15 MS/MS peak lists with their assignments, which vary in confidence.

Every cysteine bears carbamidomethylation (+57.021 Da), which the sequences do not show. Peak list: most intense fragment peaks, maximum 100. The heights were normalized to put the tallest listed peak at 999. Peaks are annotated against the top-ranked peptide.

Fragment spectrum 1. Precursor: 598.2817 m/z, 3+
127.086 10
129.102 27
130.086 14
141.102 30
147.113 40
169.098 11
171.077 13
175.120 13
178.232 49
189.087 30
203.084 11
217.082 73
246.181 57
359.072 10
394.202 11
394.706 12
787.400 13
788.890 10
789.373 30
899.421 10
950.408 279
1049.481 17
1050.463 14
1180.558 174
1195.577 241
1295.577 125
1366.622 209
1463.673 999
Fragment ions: y1 175.120, y7 787.400, y7^2+ 394.202, y10 1180.558, y11 1295.577, y12 1366.622, y13 1463.673, y14^2+ 788.890, b2 217.082, y8-17 899.421, a2 189.087, internal PA-28 141.102, internal PA 169.098
Top candidate: TDIPADTYEGCRPAAR [0.90]
PTMs: only the fixed ones | Molecular formula: C74H117N23O27S | Residues whose order the peaks leave open: T1-D2, T7-E9, G10-A15

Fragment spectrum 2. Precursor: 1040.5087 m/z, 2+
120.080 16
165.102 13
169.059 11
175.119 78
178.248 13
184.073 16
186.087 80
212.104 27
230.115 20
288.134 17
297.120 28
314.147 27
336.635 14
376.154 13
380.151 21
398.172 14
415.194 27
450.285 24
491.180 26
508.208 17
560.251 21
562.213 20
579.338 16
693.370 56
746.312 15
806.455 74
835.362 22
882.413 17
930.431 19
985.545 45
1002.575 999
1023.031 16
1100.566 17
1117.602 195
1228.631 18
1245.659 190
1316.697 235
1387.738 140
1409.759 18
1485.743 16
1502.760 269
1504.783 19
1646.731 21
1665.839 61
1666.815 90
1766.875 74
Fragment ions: y1 175.119, y3 450.285, y5 693.370, y6 806.455, y8 1002.575, y9 1117.602, y10 1245.659, y11 1316.697, y12 1387.738, y13 1502.760, y14 1665.839, y15 1766.875, b2 186.087, b3 314.147, b4 415.194, b8 835.362, y8-17 985.545, y9-17 1100.566, y10-17 1228.631, y13-17 1485.743, b2-17 169.059, b3-17 297.120, b4-17 398.172, b5-18 560.251, b7-18 746.312, internal QT-18 212.104, internal QT 230.115, internal QTYD 508.208, immonium F 120.080
Top candidate: GQQTYDAAQDPVLNEFKR [0.99]
PTMs: none | Molecular formula: C90H138N26O31 | Organism: Trichoplusia ni | Residues whose order the peaks leave open: G1-Q2, P11-V12, N14-E15, F16-K17

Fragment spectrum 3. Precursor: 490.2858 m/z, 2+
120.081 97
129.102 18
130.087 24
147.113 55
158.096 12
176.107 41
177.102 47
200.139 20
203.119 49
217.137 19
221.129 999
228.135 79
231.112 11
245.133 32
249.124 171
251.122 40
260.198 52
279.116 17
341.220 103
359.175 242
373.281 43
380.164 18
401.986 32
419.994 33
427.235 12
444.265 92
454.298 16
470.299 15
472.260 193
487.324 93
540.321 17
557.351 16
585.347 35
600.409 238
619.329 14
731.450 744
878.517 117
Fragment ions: y1 147.113, y2 260.198, y3 373.281, y4 487.324, y5 600.409, y6 731.450, y7 878.517, b2 249.124, b3 380.164, y1-18 129.102, y1-17 130.087, y4-17 470.299, b2-18 231.112, a2 221.129, internal LN-28 200.139, internal ML-28 217.137, internal LN 228.135, internal ML 245.133, internal FM-28 251.122, internal FM 279.116, internal LNL 341.220, internal MLN 359.175, internal MLNL 472.260, immonium F 120.081
Top candidate: TFMLNLIK [0.99]
PTMs: none | Molecular formula: C46H78N10O11S | Organism: Trichoplusia ni | Residues whose order the peaks leave open: none

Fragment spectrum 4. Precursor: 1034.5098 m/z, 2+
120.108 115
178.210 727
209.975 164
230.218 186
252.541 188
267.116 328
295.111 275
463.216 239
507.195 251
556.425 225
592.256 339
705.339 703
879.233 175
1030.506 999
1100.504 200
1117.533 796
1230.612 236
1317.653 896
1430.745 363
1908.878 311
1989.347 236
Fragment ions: y4 463.216, y5 592.256, y6 705.339, y9 1030.506, y10 1117.533, y11 1230.612, y12 1317.653, y13 1430.745, b2 295.111, y10-17 1100.504, b4-18 507.195, a2 267.116
Top candidate: YMETIISLSPEVLEDNSK [0.99]
PTMs: none | Molecular formula: C90H146N20O33S | Organism: Trichoplusia ni | Residues whose order the peaks leave open: Y1-M2, E3-I5, P10-V12, D15-K18

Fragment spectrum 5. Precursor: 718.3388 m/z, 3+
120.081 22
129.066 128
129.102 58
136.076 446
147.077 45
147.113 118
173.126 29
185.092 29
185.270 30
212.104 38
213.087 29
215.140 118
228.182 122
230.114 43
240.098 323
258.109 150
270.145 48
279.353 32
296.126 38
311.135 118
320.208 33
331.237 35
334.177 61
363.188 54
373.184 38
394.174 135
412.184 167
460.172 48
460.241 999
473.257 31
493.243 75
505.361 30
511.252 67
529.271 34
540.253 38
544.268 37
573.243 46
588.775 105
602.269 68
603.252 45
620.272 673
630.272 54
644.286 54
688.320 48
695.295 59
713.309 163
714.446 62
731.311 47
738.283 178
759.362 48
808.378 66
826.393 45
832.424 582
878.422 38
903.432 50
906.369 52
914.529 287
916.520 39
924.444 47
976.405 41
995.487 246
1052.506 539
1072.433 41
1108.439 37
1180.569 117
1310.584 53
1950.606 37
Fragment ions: y1 147.113, y3 363.188, y4 460.241, y5 620.272, y7 832.424, y8 995.487, y9 1052.506, y10 1180.569, b2 258.109, b6 644.286, y1-18 129.102, b2-18 240.098, b3-18 311.135, b4-18 412.184, b5-18 511.252, b7-18 713.309, b8-18 826.393, a2 230.114, internal PS 185.092, internal GYI 334.177, immonium Y 136.076
Top candidate: EQATVDSLEQGYIVCPSEK [0.99]
PTMs: only the fixed ones | Molecular formula: C91H145N23O35S | Organism: Trichoplusia ni | Residues whose order the peaks leave open: E1-Q2, A3-D6, S7-E9, I13-V14, S17-E18

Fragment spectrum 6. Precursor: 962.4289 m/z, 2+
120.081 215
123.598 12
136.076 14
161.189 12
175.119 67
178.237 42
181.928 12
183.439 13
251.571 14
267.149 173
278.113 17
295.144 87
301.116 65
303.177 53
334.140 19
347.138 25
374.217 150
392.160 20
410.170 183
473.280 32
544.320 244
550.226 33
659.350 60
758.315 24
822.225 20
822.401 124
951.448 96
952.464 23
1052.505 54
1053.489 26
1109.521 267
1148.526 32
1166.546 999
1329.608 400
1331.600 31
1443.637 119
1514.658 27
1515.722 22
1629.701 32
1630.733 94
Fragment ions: y1 175.119, y2 303.177, y3 374.217, y4 473.280, y5 544.320, y6 659.350, y7 822.401, y8 951.448, y9 1052.505, y10 1109.521, y11 1166.546, y12 1329.608, y13 1443.637, y14 1514.658, y15 1629.701, b2 295.144, b3 410.170, b6 758.315, y11-18 1148.526, b3-18 392.160, a2 267.149, internal NY 278.113, internal DAN 301.116, internal FDA 334.140, immonium F 120.081, immonium Y 136.076
Top candidate: FFDANYGGTEYDAVAQR [0.99]
PTMs: none | Molecular formula: C86H118N22O29 | Residues whose order the peaks leave open: none

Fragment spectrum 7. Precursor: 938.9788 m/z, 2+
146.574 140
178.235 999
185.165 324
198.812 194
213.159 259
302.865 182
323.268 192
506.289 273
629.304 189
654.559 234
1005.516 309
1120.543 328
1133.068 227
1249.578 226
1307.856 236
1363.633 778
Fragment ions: y9 1005.516, y10 1120.543, y11 1249.578, y12 1363.633, b2 213.159, a2 185.165
Top candidate: LVTTVNEDENVTNTLSK [0.90]
PTMs: none | Molecular formula: C78H133N21O32 | Organism: Trichoplusia ni | Residues whose order the peaks leave open: L1-V2, T3-V5, E9-K17

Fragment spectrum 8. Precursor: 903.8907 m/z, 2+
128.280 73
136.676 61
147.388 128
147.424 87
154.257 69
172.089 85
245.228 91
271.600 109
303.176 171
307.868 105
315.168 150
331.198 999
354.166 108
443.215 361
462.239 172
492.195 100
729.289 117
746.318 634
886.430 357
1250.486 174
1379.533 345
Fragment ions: y2 303.176, y6 746.318, y10 1250.486, y11 1379.533, b3 315.168, y6-17 729.289
Top candidate: SVQLEECNTPACDQR [0.90]
PTMs: only the fixed ones | Molecular formula: C70H115N23O29S2 | Organism: Trichoplusia ni | Residues whose order the peaks leave open: S1-Q3, E6-T9, P10-D13, Q14-R15

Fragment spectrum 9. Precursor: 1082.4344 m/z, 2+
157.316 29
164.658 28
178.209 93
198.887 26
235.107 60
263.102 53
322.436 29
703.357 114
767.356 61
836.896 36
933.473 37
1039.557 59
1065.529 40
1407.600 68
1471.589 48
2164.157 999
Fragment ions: y6 767.356, y12 1471.589, b2 263.102, y6-64 703.357, a2 235.107
Top candidate: DFTNSQDDEDMVNMSLM(+15.99)R [0.30] / DFTNSQDDEDMVNM(+15.99)SLMR [0.30]
The doubt is over which residue is modified.

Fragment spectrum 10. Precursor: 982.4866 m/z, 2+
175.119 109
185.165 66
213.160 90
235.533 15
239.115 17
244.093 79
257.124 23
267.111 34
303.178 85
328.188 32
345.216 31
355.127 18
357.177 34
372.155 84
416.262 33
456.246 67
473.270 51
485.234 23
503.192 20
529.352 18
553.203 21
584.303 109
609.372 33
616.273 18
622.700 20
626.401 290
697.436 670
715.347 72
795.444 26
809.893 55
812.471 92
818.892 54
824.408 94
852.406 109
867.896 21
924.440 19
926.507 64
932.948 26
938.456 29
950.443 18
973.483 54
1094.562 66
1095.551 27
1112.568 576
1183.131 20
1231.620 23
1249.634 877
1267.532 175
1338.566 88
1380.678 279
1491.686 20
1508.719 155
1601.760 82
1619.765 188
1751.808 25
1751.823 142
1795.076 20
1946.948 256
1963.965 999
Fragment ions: y1 175.119, y2 303.178, y3 416.262, y4 529.352, y5 626.401, y6 697.436, y7 812.471, y8 926.507, y10 1112.568, y11 1249.634, y12 1380.678, y13 1508.719, y14^2+ 818.892, y15 1751.808, y16^2+ 932.948, b2 213.160, b3 328.188, b4 456.246, b5 584.303, b6 715.347, b7 852.406, b11 1267.532, b12 1338.566, y5-17 609.372, y7-17 795.444, y10-18 1094.562, y10-17 1095.551, y11-18 1231.620, y13-17 1491.686, y14-17 1619.765, y14-18^2+ 809.893, y15-17^2+ 867.896, y16-17^2+ 924.440, a2 185.165, a7 824.408, precursor-18^2+ 973.483, precursor 1963.965, internal HE-28 239.115, internal DQ 244.093, internal QQ 257.124, internal HE 267.111, internal LDQ 357.177, internal DQQ 372.155, internal LDQQ 485.234, internal DQQM 503.192
Top candidate: VLDQQMHEGNDAPLLQR [0.99]
PTMs: none | Molecular formula: C82H134N26O28S | Residues whose order the peaks leave open: E8-G9

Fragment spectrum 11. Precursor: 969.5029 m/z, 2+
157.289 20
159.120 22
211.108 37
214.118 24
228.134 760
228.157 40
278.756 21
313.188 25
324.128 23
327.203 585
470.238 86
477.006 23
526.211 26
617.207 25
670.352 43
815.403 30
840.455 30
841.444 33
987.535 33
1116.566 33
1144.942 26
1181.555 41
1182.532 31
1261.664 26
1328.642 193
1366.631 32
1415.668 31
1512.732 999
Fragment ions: y4 470.238, y6 670.352, y8 840.455, y9 987.535, y10 1116.566, y12 1328.642, y13 1415.668, y14 1512.732, b2 228.134, b3 327.203, b2-17 211.108, internal NV 214.118, internal NVV 313.188, internal HAD 324.128, internal PSPDE 526.211
Top candidate: LNVVPSPDEFGLTVHADK [0.99]
PTMs: none | Molecular formula: C87H136N22O28 | Organism: Trichoplusia ni | Residues whose order the peaks leave open: L1-N2, P7-D8, G11-L12, T13-V14, H15-K18

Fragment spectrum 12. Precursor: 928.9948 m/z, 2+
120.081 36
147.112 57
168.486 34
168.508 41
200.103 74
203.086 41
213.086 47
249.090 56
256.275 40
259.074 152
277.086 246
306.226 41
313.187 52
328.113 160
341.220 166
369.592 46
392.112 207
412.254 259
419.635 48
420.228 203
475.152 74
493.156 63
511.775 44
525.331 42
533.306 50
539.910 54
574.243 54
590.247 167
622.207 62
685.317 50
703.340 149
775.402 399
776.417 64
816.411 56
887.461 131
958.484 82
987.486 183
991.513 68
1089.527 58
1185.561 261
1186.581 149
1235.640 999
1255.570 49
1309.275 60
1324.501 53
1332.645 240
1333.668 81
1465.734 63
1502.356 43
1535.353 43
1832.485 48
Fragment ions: y1 147.112, y7 775.402, y9 987.486, y11 1185.561, y12 1332.645, b3 341.220, b4 412.254, b5 525.331, b14-17 1465.734, internal QAI 313.187, immonium F 120.081
Top candidate: LVQAIFPTPDPTAMLDK [0.90]
PTMs: none | Molecular formula: C85H137N19O25S | Residues whose order the peaks leave open: L1-Q3, P7-T8, P9-D10, P11-D16

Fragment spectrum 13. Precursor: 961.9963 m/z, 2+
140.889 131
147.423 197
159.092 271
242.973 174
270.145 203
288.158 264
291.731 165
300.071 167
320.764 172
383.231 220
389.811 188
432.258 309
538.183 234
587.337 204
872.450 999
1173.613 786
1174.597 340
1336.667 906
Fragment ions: y4 432.258, y8 872.450, y11 1173.613, y12 1336.667, b3 288.158, b3-18 270.145, b4-18 383.231, immonium W 159.092
Top candidate: SLSLWYSTLPDLDISGR [0.90]
PTMs: none | Molecular formula: C87H135N21O28 | Organism: Trichoplusia ni | Residues whose order the peaks leave open: S1-S3, L4-W5, S7-L9, P10-D13, I14-R17

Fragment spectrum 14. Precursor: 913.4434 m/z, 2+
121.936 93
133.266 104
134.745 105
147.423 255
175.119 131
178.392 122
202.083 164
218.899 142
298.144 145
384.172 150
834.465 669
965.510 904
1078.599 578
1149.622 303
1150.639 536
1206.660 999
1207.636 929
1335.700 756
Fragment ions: y1 175.119, y8 834.465, y9 965.510, y10 1078.599, y11 1149.622, y12 1206.660, y13 1335.700, internal SGG 202.083
Top candidate: MSGGSAEGALMSSTLTLGR [0.90]
PTMs: none | Molecular formula: C73H128N22O28S2 | Organism: Trichoplusia ni | Residues whose order the peaks leave open: M1-A6, S12-G18

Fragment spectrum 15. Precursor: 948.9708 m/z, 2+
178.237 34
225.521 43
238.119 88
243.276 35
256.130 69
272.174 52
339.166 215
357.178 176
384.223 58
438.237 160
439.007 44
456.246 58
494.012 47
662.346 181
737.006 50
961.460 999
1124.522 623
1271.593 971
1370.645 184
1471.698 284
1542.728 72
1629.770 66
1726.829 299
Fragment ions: y6 662.346, y9 961.460, y10 1124.522, y11 1271.593, y12 1370.645, y13 1471.698, y14 1542.728, y15 1629.770, y16 1726.829, internal PSA-18 238.119, internal PSA 256.130, internal PSAT 357.178, internal PSATV 456.246
Top candidate: AVPSATVFYPSDAVSTER [0.99]
PTMs: none | Molecular formula: C84H129N21O29 | Organism: Trichoplusia ni | Residues whose order the peaks leave open: A1-V2, P10-D12, A13-R18

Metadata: The study covers Spodoptera frugiperda and Trichoplusia ni. The proteins had been digested by trypsin. The peak lists were processed by MaxQuant, which moves fragments of known charge to their 1+ m/z.